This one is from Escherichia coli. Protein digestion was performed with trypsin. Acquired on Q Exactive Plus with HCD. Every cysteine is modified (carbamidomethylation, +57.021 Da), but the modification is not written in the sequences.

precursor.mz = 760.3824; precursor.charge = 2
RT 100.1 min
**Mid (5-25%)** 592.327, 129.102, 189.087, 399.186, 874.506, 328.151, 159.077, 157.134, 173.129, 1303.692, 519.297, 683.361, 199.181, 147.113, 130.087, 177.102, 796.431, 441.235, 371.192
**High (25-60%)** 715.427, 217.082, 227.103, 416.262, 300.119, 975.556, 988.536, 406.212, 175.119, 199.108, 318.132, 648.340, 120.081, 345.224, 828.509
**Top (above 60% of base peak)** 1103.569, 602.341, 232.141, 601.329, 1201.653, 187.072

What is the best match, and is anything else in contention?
{"SETVDCLIWAIGR": "very high"}

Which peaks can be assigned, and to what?
175.119: y1; 232.141: y2; 345.224: y3; 416.262: y4; 602.341: y5; 715.427: y6; 828.509: y7; 988.536: y8; 1103.569: y9; 1303.692: y11; 217.082: b2; 318.132: b3; 300.119: b3-18; 399.186: b4-18; 189.087: a2